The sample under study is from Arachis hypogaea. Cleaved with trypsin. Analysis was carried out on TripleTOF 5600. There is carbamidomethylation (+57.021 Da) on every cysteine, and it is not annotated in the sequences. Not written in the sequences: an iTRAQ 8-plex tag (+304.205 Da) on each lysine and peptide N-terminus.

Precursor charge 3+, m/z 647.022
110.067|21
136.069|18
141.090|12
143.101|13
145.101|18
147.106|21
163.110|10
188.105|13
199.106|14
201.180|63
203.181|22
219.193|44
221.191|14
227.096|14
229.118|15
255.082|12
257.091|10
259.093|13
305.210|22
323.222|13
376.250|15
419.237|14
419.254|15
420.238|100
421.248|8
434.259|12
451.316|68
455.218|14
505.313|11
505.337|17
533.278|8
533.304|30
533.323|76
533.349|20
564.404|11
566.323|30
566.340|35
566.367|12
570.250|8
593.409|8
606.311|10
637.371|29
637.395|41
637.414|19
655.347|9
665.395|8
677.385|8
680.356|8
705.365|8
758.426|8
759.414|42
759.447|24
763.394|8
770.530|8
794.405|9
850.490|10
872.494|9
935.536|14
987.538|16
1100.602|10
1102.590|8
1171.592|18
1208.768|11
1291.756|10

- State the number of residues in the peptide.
  Number of residues: 12.

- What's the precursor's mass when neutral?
  1938.044 Da, where the mass equals 3 times (m/z − 1.00728).

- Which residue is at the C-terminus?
  K, lysine.

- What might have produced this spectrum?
  DLPELDDSIADK (0.99)

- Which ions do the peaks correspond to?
  305.210  intact tag
419.254  y5++
420.238  b1+
451.316  y1+
505.337  a2+
533.323  b2+
566.340  y2+
637.371  y3+
655.347  y9++
759.414  b4+
872.494  b5+
987.538  b6+
1171.592  b8-H2O+

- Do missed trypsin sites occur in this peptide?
  Missed sites: 0.

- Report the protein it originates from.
  peptidylprolyl isomerase (Ahy_B07g088718, A0A444YFA4), residues 370 to 381; the same sequence is also encoded elsewhere (other genes: 1).